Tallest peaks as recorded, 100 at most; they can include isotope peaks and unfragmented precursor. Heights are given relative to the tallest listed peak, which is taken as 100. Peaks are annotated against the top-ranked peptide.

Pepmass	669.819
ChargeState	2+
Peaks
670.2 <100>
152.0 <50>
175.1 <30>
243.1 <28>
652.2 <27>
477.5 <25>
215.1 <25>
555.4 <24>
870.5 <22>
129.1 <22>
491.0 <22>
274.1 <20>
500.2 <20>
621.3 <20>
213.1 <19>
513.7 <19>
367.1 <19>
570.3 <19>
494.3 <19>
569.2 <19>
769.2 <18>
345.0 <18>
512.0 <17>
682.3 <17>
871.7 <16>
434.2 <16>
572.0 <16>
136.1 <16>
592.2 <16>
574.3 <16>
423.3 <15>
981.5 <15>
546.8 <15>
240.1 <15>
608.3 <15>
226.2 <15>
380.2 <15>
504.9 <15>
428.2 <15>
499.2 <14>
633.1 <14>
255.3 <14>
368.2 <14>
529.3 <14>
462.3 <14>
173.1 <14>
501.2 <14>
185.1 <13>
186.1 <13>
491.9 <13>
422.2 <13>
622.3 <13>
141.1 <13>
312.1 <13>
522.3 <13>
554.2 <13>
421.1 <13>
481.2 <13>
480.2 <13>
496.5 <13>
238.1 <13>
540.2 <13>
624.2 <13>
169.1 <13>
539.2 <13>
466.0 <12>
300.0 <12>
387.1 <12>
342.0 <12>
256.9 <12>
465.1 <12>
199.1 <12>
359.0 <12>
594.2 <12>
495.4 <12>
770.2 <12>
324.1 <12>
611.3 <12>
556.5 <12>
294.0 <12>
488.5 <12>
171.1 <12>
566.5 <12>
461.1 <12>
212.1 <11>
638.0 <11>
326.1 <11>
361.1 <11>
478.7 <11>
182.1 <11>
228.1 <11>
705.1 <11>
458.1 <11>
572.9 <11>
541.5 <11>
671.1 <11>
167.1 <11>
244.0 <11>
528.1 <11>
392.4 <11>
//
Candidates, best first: no reliable match
Precursor neutral mass: 1337.623 Da

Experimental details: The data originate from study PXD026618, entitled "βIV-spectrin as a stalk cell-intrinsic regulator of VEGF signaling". Species of origin: Mus musculus. Sample details: material: endothelial cells; extract: phosphopeptide enrichment, Fe-NTA. Acquisition was done on Orbitrap Fusion Lumos. Fragment tolerance: 0.5 m/z.